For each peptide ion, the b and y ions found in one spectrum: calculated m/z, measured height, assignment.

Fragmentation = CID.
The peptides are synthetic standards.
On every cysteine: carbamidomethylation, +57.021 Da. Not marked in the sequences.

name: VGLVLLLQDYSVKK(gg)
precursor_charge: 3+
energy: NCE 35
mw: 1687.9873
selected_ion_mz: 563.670
mzs: [261.156, 270.181, 288.179, 369.250, 389.251, 427.224, 482.334, 488.319, 491.254, 547.796, 575.351, 595.418, 604.338, 660.880, 708.502, 710.414, 738.414, 766.956, 795.467, 836.560, 853.441, 951.587, 981.500, 1114.651]
intensities: [60, 160, 30, 190, 100, 40, 420, 80, 220, 470, 200, 310, 390, 999, 120, 360, 110, 250, 250, 40, 150, 70, 30, 10]
assignment: ["y(1)", "b(3)", "y(4)²⁺", "b(4)", "y(2)", "y(6)²⁺", "b(5)", "y(3)", "y(7)²⁺", "y(8)²⁺", "y(4)", "b(6)", "y(9)²⁺", "y(10)²⁺", "b(7)", "y(11)²⁺", "y(5)", "y(12)²⁺", "y(13)²⁺", "b(8)", "y(6)", "b(9)", "y(7)", "b(10)"]

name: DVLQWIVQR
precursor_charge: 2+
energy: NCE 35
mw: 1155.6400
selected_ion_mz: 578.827
mzs: [175.119, 215.103, 303.178, 328.187, 402.246, 415.238, 456.245, 471.780, 515.330, 521.314, 642.325, 701.409, 755.409, 829.468, 854.477, 942.552, 982.536]
intensities: [60, 220, 350, 300, 709, 130, 290, 789, 559, 30, 320, 999, 529, 370, 270, 150, 120]
assignment: ["y(1)", "b(2)", "y(2)", "b(3)", "y(3)", "y(6)²⁺", "b(4)", "y(7)²⁺", "y(4)", "y(8)²⁺", "b(5)", "y(5)", "b(6)", "y(6)", "b(7)", "y(7)", "b(8)"]

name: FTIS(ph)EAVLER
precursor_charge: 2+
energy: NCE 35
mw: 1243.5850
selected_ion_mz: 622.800
mzs: [175.119, 249.123, 294.179, 304.162, 358.701, 362.207, 417.246, 442.200, 498.742, 516.314, 529.206, 549.266, 587.351, 658.248, 716.394, 729.286, 828.354, 883.392, 941.438, 996.476, 1070.481, 1097.524]
intensities: [30, 140, 50, 280, 30, 80, 999, 70, 340, 529, 599, 170, 589, 80, 130, 150, 130, 390, 50, 190, 30, 50]
assignment: ["y(1)", "b(2)", "y(5)²⁺", "y(2)", "y(6)²⁺", "b(3)", "y(3)", "y(7)²⁺", "y(8)²⁺", "y(4)", "b(4)", "y(9)²⁺", "y(5)", "b(5)", "y(6)", "b(6)", "b(7)", "y(7)", "b(8)", "y(8)", "b(9)", "y(9)"]

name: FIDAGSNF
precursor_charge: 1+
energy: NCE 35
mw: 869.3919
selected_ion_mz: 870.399
mzs: [261.160, 280.129, 367.161, 376.187, 424.183, 447.224, 495.220, 504.245, 591.277, 610.247, 705.320, 723.331]
intensities: [30, 60, 70, 120, 110, 200, 410, 270, 470, 739, 999, 80]
assignment: ["b(2)", "y(2)", "y(3)", "b(3)", "y(4)", "b(4)", "y(5)", "b(5)", "b(6)", "y(6)", "b(7)", "y(7)"]

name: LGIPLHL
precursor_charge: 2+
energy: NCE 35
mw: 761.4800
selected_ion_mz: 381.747
mzs: [171.113, 240.152, 269.161, 284.197, 296.694, 316.200, 479.298, 592.382, 649.403]
intensities: [60, 20, 20, 320, 140, 30, 999, 120, 100]
assignment: ["b(2)", "y(4)²⁺", "y(2)", "b(3)", "y(5)²⁺", "b(6)²⁺", "y(4)", "y(5)", "y(6)"]

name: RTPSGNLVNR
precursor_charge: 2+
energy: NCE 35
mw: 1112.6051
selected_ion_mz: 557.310
mzs: [175.119, 258.156, 289.162, 307.156, 336.693, 355.209, 363.698, 388.230, 413.233, 428.735, 442.241, 470.254, 479.259, 499.262, 501.314, 613.305, 615.357, 672.379, 726.389, 759.411, 825.458, 856.464, 939.501, 957.511]
intensities: [311, 195, 78, 13, 13, 78, 78, 65, 26, 298, 78, 91, 117, 65, 169, 246, 39, 143, 363, 91, 558, 999, 765, 753]
assignment: ["y(1)", "b(2)", "y(2)", "b(6)²⁺", "y(6)²⁺", "b(3)", "b(7)²⁺", "y(3)", "b(8)²⁺", "y(8)²⁺", "b(4)", "b(9)²⁺", "y(9)²⁺", "b(5)", "y(4)", "b(6)", "y(5)", "y(6)", "b(7)", "y(7)", "b(8)", "y(8)", "b(9)", "y(9)"]

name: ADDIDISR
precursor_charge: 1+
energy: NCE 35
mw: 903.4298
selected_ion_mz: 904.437
mzs: [375.235, 490.262, 530.209, 603.346, 643.293, 718.373, 730.325, 833.400]
intensities: [350, 30, 60, 749, 10, 999, 10, 30]
assignment: ["y(3)", "y(4)", "b(5)", "y(5)", "b(6)", "y(6)", "b(7)", "y(7)"]

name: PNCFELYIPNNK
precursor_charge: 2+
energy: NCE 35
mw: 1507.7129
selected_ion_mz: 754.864
mzs: [261.156, 372.134, 374.703, 375.199, 431.245, 472.251, 495.766, 519.202, 569.301, 585.336, 648.245, 649.316, 706.337, 748.399, 761.329, 861.483, 924.392, 990.525, 1037.476, 1134.529, 1137.594, 1248.572, 1297.625, 1362.615, 1411.667]
intensities: [60, 90, 60, 50, 10, 999, 20, 60, 30, 240, 140, 60, 40, 40, 60, 150, 240, 110, 450, 100, 100, 60, 80, 40, 20]
assignment: ["y(2)", "b(3)", "y(6)²⁺", "y(3)", "y(7)²⁺", "y(4)", "y(8)²⁺", "b(4)", "y(9)²⁺", "y(5)", "b(5)", "y(10)²⁺", "y(11)²⁺", "y(6)", "b(6)", "y(7)", "b(7)", "y(8)", "b(8)", "b(9)", "y(9)", "b(10)", "y(10)", "b(11)", "y(11)"]

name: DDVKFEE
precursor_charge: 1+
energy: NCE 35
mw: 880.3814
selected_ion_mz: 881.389
mzs: [277.103, 330.130, 424.171, 458.225, 552.266, 605.293, 651.335, 734.336, 766.362]
intensities: [30, 70, 50, 170, 270, 589, 999, 819, 190]
assignment: ["y(2)", "b(3)", "y(3)", "b(4)", "y(4)", "b(5)", "y(5)", "b(6)", "y(6)"]

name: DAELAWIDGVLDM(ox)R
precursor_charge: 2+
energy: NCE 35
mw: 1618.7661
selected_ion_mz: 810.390
mzs: [316.114, 322.154, 411.195, 429.198, 437.181, 467.737, 500.235, 550.265, 596.295, 649.334, 652.837, 686.314, 706.355, 717.358, 752.877, 799.398, 821.382, 914.425, 934.466, 971.447, 1070.515, 1120.546, 1183.599, 1191.583, 1298.626, 1304.667, 1445.662]
intensities: [410, 260, 300, 180, 589, 30, 579, 809, 210, 130, 230, 999, 859, 180, 180, 579, 789, 320, 949, 140, 519, 959, 390, 789, 40, 110, 60]
assignment: ["b(3)", "y(2)", "y(7)²⁺", "b(4)", "y(3)", "y(8)²⁺", "b(5)", "y(4)", "y(10)²⁺", "y(5)", "y(11)²⁺", "b(6)", "y(6)", "y(12)²⁺", "y(13)²⁺", "b(7)", "y(7)", "b(8)", "y(8)", "b(9)", "b(10)", "y(9)", "b(11)", "y(10)", "b(12)", "y(11)", "b(13)"]

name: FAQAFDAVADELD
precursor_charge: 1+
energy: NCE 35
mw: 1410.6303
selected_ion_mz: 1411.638
mzs: [565.277, 661.304, 680.304, 732.341, 751.341, 847.368, 850.409, 921.446, 994.436, 1036.473, 1065.474, 1165.516, 1193.532, 1278.600]
intensities: [20, 20, 40, 30, 110, 50, 310, 170, 40, 120, 40, 579, 60, 999]
assignment: ["b(5)", "y(6)", "b(6)", "y(7)", "b(7)", "y(8)", "b(8)", "b(9)", "y(9)", "b(10)", "y(10)", "b(11)", "y(11)", "b(12)"]

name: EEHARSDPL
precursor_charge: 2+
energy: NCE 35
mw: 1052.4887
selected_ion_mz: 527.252
mzs: [229.155, 344.182, 396.151, 398.209, 413.178, 461.704, 462.730, 587.315, 658.352, 795.411, 825.349]
intensities: [999, 45, 91, 772, 91, 318, 227, 91, 136, 91, 818]
assignment: ["y(2)", "y(3)", "b(3)", "y(7)²⁺", "b(7)²⁺", "b(8)²⁺", "y(8)²⁺", "y(5)", "y(6)", "y(7)", "b(7)"]

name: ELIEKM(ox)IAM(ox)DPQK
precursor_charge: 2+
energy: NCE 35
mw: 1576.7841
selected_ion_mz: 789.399
mzs: [243.134, 372.224, 485.261, 487.251, 547.273, 611.794, 613.356, 634.286, 668.336, 705.324, 716.347, 724.878, 760.391, 818.408, 873.475, 944.512, 965.443, 1091.547, 1093.538, 1206.574, 1222.581]
intensities: [48, 999, 95, 95, 95, 143, 48, 143, 285, 380, 380, 143, 95, 238, 143, 95, 428, 95, 190, 999, 95]
assignment: ["b(2)", "y(3)", "b(4)", "y(4)", "y(9)²⁺", "y(10)²⁺", "b(5)", "y(5)", "y(11)²⁺", "y(6)", "b(12)²⁺", "y(12)²⁺", "b(6)", "y(7)", "b(7)", "b(8)", "y(8)", "b(9)", "y(9)", "b(10)", "y(10)"]

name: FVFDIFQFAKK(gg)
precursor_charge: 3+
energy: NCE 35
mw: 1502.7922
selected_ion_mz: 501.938
mzs: [195.129, 247.144, 261.156, 304.182, 368.211, 389.251, 394.213, 441.745, 460.288, 509.239, 555.801, 607.356, 622.324, 629.335, 678.869, 735.415, 769.392, 882.483, 897.451]
intensities: [10, 180, 60, 40, 80, 50, 60, 80, 70, 20, 60, 150, 140, 999, 10, 30, 20, 10, 30]
assignment: ["y(2)²⁺", "b(2)", "y(1)", "y(4)²⁺", "y(5)²⁺", "y(2)", "b(3)", "y(6)²⁺", "y(3)", "b(4)", "y(8)²⁺", "y(4)", "b(5)", "y(9)²⁺", "y(10)²⁺", "y(5)", "b(6)", "y(6)", "b(7)"]